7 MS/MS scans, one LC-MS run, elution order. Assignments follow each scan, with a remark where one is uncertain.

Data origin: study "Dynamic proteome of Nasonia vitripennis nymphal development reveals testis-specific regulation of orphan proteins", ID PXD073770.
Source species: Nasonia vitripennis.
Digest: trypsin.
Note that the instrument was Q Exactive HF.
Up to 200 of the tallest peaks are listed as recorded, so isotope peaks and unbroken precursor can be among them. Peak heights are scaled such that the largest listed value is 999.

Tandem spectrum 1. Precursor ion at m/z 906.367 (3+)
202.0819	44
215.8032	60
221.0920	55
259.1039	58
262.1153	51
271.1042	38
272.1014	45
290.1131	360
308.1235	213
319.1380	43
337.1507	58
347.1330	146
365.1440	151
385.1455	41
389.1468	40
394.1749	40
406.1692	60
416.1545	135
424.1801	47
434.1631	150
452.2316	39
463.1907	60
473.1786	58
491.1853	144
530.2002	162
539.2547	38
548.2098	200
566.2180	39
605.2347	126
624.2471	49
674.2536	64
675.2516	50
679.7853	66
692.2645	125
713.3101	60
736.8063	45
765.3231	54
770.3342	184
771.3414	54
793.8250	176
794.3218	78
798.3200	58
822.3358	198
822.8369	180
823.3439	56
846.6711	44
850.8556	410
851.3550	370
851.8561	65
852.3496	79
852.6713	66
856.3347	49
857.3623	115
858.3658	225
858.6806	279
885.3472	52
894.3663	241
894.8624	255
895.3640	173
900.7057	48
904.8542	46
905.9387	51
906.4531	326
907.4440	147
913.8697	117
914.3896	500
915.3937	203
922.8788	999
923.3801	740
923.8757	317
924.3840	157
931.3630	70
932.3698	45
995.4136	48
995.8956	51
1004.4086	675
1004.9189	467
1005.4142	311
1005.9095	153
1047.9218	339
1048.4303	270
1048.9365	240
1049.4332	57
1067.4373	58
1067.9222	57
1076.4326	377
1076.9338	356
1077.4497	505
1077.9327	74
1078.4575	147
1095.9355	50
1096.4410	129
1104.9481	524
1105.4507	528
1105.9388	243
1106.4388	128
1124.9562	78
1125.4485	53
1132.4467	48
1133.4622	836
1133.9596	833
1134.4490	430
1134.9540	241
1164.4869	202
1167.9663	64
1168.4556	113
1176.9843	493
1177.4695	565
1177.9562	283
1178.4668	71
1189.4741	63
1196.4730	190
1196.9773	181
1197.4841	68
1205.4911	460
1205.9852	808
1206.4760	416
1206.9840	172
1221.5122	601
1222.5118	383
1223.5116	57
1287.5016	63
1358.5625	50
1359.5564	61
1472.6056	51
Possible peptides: unassigned
Measured neutral mass: 2716.079 Da

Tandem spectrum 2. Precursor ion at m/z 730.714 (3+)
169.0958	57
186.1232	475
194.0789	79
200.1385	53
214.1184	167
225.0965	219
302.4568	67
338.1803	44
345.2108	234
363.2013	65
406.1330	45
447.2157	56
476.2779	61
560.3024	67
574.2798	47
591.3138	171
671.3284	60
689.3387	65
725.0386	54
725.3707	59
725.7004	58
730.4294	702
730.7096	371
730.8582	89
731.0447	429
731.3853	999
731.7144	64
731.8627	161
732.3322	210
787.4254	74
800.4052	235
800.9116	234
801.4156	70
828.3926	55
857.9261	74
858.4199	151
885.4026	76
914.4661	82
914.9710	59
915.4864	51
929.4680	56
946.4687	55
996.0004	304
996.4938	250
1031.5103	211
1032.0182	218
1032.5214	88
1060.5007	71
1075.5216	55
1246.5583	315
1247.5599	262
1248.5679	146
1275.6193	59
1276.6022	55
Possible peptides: none found
Measured neutral mass: 2189.120 Da

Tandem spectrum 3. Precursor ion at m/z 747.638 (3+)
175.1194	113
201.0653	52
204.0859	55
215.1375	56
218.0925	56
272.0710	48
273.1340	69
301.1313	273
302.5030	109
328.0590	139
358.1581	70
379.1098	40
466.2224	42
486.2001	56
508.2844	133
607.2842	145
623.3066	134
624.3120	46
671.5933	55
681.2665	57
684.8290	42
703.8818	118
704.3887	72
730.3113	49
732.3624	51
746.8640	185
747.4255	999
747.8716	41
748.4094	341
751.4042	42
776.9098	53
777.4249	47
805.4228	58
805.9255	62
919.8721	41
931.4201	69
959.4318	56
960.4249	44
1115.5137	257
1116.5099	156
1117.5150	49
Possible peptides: unassigned
Measured neutral mass: 2239.892 Da

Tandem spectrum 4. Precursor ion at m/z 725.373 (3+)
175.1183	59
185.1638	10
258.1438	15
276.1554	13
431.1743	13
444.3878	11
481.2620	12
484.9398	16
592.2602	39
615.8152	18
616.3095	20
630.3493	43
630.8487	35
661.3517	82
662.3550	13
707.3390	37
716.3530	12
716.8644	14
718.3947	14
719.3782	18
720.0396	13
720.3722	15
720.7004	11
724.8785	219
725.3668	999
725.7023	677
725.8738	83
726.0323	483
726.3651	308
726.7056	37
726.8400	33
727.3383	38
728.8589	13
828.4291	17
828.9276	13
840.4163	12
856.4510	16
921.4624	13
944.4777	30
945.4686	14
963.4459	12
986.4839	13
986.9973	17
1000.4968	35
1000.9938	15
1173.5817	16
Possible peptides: none found
Measured neutral mass: 2173.097 Da

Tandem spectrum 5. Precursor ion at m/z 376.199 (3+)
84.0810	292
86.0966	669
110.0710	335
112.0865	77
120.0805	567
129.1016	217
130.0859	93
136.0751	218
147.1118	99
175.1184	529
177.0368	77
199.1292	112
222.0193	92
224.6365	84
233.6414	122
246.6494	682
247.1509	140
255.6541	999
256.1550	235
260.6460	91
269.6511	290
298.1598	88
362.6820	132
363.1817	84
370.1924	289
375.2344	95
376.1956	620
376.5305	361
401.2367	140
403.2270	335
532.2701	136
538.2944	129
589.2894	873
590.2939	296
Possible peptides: not identified
Measured neutral mass: 1125.575 Da

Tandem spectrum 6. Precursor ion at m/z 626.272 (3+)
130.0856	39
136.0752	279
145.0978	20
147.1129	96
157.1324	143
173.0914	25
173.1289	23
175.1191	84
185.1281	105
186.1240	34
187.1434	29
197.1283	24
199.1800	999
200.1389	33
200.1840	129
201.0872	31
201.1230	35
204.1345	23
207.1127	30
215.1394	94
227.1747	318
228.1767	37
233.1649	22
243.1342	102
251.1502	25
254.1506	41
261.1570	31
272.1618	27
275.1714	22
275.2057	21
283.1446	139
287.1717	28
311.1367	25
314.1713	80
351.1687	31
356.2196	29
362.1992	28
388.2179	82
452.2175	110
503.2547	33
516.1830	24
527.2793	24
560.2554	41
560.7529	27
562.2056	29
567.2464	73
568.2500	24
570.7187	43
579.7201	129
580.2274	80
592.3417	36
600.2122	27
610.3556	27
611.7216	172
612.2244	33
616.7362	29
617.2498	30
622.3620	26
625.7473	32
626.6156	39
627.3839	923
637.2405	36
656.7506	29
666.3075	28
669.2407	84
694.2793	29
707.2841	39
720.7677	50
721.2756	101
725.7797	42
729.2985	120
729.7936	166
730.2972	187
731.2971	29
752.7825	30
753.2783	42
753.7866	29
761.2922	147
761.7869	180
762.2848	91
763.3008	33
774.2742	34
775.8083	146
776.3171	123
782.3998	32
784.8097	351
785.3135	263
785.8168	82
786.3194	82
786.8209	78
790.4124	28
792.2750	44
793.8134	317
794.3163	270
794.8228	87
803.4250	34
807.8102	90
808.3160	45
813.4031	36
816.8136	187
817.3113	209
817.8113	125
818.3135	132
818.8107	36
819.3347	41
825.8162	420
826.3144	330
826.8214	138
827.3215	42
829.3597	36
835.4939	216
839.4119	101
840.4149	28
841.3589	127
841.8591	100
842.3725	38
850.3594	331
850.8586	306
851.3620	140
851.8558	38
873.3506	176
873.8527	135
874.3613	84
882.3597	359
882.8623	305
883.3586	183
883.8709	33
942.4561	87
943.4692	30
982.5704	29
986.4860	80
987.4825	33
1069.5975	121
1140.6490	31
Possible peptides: not identified
Measured neutral mass: 1875.794 Da

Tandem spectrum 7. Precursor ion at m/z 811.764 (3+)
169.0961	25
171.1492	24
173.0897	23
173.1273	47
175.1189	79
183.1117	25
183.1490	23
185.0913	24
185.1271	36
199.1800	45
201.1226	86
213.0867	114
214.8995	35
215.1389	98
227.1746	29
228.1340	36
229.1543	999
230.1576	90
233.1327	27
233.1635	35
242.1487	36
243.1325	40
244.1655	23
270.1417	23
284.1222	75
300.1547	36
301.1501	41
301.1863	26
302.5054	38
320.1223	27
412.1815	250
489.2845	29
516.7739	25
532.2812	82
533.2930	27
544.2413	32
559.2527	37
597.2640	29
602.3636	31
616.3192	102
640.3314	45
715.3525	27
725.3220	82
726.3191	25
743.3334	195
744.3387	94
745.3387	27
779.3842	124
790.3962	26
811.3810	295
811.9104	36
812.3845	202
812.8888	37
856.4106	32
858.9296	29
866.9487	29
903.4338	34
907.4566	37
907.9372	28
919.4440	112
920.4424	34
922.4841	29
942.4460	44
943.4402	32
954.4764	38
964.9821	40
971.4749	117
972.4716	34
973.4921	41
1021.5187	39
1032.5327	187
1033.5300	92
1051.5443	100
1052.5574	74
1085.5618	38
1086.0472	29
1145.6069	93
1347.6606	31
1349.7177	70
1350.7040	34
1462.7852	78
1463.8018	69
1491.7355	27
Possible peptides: no confident match
Measured neutral mass: 2432.270 Da